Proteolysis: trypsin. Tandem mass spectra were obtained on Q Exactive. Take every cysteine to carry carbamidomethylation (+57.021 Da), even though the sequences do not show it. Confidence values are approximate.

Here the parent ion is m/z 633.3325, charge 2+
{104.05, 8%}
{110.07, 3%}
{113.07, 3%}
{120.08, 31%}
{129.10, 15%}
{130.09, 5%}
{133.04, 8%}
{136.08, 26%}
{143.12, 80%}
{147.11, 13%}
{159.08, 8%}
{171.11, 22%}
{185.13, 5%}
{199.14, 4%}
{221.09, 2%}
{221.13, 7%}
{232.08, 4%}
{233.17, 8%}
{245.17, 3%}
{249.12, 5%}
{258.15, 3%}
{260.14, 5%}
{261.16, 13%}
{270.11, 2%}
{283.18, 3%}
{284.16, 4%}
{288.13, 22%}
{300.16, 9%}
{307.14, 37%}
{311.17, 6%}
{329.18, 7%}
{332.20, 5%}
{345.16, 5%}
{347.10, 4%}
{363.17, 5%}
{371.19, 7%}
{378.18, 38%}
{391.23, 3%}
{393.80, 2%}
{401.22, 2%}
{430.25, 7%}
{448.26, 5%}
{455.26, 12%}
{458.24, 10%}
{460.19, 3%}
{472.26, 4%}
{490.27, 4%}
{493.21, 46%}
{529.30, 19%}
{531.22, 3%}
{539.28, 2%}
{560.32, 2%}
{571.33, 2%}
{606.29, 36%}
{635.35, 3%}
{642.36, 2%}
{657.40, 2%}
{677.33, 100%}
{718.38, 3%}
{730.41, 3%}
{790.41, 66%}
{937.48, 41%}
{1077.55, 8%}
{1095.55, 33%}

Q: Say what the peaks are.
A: y(1) +K 147.11; y(2) +C 307.14; y(3) +A 378.18; y(4) +D 493.21; y(5) +L 606.29; y(6) +A 677.33; y(7) +I 790.41; y(8) +F 937.48; y(10) +GT 1095.55; b(2) +GI 171.11; b(4) +GT 329.18; y(1)-H2O 129.10; y(1)-NH3 130.09; y(10)-H2O 1077.55; y(10)-H2O 2+ 539.28; b(4)-H2O 311.17; b(5)-H2O 458.24; b(6)-H2O 571.33; b(7)-H2O 642.36; a(2) 143.12; int(GT) 159.08; int(IA) 185.13; int(TF-CO) 221.13; int(AC) 232.08; int(FI-CO) 233.17; int(TF) 249.12; int(FI) 261.16; int(ALD) 300.16; int(FIA) 332.20; int(DAC) 347.10; int(ALDA) 371.19; int(LDAC) 460.19; imm. F 120.08; imm. C(cam) 133.04

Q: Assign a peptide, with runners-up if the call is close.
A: GIGTFIALDACK 0.99

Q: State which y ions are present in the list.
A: y1, y2, y3, y4, y5, y6, y7, y8 and y10.

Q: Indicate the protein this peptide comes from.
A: Desulfoferrodoxin (dfx, A0A0B7GX85, Treponema phagedenis), residues 13 to 24.

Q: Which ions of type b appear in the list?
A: b2 and b4.

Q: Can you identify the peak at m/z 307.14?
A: Ion: y(2). m/z: 307.14. Corresponds to the last 2 residues (CK), charge 1+.